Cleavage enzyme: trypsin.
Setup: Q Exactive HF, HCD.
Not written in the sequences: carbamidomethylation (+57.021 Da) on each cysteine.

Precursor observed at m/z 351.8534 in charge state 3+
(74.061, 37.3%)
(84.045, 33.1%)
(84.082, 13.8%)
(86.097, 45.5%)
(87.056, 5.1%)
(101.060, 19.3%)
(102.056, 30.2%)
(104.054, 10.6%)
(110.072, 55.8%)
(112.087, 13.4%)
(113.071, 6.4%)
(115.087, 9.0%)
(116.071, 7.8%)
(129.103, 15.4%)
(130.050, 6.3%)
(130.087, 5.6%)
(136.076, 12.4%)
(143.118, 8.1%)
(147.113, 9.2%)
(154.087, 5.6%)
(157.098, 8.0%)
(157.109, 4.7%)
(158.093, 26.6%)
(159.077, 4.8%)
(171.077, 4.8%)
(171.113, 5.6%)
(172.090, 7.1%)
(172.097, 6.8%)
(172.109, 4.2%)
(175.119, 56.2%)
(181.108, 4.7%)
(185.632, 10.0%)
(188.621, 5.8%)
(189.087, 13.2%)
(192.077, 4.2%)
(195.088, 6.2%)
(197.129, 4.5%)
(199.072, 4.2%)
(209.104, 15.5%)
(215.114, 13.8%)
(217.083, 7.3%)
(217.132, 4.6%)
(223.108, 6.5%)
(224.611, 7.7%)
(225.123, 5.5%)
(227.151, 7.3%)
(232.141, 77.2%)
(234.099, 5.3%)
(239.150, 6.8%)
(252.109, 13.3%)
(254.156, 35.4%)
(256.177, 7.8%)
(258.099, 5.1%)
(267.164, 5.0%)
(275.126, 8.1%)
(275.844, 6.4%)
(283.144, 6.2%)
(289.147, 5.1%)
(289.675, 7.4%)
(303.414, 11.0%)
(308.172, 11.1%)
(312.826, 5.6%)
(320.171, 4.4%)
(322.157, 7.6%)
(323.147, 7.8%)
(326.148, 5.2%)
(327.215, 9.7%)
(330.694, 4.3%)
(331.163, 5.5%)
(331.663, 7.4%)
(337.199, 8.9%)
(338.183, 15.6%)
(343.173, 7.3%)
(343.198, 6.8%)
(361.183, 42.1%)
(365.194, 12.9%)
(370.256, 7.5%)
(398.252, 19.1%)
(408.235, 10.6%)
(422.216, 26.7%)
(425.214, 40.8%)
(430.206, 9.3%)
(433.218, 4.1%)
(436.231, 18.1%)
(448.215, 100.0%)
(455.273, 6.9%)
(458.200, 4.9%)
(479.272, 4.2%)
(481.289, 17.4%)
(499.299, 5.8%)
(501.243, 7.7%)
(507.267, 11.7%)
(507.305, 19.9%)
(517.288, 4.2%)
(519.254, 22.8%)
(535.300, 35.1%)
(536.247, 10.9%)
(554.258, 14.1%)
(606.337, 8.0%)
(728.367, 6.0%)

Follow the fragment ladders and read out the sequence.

The uncharged mass of the precursor at m/z 351.8534 (3+) is 1052.538 Da.

y series, read from the C-terminus, beginning at water plus a proton (19.018):
y1 175.119: +156.101 = R
y2 232.141: +57.022 = G
y3 361.183: +129.042 = E
y4 448.215: +87.032 = S
y5 519.254: +71.039 = A
What remains between the final y ion and the whole peptide (MH+)? 534.29 = an open gap

The b ions, taken from the N-terminus, build up from a proton (1.007):
b2 171.113: +170.106 = maybe A + V, or G + L/I; order not shown
b3 308.172: +137.059 = H
b4 365.194: +57.022 = G
b5 422.216: +57.022 = G
b6 535.300: +113.084 = L/I
b7 606.337: +71.037 = A

Together the steps give (170.106 Da)HGGLASEGR, with each open stretch written as its mass. Mass does not tell L from I, so L stands for either.

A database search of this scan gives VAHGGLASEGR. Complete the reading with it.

170.106 = VA (calculated 170.106)
The peptide's calculated mass is 1052.536 Da.

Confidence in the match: secure
Peak labels: y1 at 175.119, y2 at 232.141, y3 at 361.183, y4 at 448.215, y4^2 at 224.611, y5 at 519.254, b2 at 171.113, b3 at 308.172, b4 at 365.194, b5 at 422.216, b6 at 535.300, b7 at 606.337, y1-H2O at 157.109, y1-NH3 at 158.093, y2-NH3 at 215.114, y3-H2O at 343.173, y3-H2O^2 at 172.090, y4-H2O at 430.206, y5-H2O at 501.243, y8-H2O at 728.367, y9-H2O^2 at 433.218, b6-H2O at 517.288, b8-H2O^2 at 338.183, a2 at 143.118, a4 at 337.199, a6 at 507.305, AS internal at 159.077, AH-CO internal at 181.108, SE-CO internal at 189.087, HG internal at 195.088, SE-H2O internal at 199.072, AH internal at 209.104, SE internal at 217.083, HGG internal at 252.109, AHGG internal at 323.147, Imm-E-H2O at 84.045, Imm-L/I at 86.097, Imm-E at 102.056, Imm-H at 110.072, Imm-R-NH3 at 112.087